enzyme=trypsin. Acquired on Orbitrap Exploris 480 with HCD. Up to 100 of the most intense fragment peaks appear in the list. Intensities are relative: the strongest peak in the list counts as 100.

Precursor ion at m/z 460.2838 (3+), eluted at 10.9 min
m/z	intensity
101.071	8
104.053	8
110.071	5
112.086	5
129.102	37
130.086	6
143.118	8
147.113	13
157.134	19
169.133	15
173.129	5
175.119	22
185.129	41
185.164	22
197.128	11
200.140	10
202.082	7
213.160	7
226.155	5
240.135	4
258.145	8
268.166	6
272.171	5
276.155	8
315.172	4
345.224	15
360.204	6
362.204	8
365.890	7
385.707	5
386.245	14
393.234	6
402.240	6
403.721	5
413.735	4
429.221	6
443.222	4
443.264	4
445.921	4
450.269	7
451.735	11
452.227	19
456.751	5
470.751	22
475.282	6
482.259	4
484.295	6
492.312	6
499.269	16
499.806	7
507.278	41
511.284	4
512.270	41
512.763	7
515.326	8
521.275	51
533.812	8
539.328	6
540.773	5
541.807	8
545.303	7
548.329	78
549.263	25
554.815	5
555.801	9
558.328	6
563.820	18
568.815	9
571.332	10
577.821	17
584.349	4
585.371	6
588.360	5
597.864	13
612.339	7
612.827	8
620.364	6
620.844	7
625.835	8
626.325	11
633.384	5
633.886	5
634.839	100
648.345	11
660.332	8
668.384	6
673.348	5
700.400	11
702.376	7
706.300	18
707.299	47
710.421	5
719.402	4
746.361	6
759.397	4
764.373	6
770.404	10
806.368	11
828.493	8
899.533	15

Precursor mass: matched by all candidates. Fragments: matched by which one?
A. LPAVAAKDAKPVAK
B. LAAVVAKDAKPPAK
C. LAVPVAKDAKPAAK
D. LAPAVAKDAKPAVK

LAVPVAKDAKPAAK, listed as C. Matched fragment ions of the b and y series: 3 for A, 5 for B, 11 for C and 4 for D.

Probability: 90%
Fragment matches: {"147.113": "y1", "585.371": "y6", "700.400": "y7", "828.493": "y8", "899.533": "y9", "450.269": "y9 2+", "499.806": "y10 2+", "548.329": "y11 2+", "365.890": "y11 3+", "597.864": "y12 2+", "633.384": "y13 2+", "185.129": "b2", "129.102": "y1-H2O", "130.086": "y1-NH3", "200.140": "y2-H2O", "539.328": "y11-H2O 2+", "157.134": "a2", "240.135": "internal-PAA", "268.166": "internal-AVP", "443.264": "internal-KDAK", "511.284": "internal-PVAKD", "633.886": "y13 2+ isotope"}